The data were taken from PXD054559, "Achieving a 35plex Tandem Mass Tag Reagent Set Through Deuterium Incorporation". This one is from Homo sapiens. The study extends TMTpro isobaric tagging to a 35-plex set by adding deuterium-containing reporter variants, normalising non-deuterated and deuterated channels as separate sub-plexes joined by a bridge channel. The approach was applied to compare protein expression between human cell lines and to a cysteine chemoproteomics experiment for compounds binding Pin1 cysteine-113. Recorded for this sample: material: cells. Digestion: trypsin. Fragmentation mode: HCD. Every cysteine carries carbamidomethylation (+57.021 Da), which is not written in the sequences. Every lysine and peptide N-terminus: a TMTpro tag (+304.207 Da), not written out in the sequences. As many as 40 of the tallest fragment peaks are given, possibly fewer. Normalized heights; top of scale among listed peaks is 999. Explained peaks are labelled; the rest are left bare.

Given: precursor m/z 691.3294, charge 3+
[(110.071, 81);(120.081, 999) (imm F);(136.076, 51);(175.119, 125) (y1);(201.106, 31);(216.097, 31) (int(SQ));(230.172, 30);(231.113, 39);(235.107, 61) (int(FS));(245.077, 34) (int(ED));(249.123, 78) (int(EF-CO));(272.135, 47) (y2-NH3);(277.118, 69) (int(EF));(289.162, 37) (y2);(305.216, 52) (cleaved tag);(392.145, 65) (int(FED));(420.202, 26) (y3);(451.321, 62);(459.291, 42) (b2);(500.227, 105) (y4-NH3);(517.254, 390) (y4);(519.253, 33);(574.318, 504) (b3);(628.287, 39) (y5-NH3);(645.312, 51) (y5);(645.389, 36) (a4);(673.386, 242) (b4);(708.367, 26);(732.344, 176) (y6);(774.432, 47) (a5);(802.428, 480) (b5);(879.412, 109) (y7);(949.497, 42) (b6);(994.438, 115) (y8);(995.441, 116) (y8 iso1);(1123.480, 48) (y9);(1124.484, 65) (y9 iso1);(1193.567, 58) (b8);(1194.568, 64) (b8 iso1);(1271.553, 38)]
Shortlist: {"PGDVEFEDFSQPMNR": 0.99}
Modified residues: only the fixed ones
Theoretical neutral mass: 2070.9641 Da
Precursor error: +1.1 ppm
Cleavages seen: 13 of 14
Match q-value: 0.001
Protein match: Cdc42-interacting protein 4 (TRIP10, Q15642)
Residues: 279-293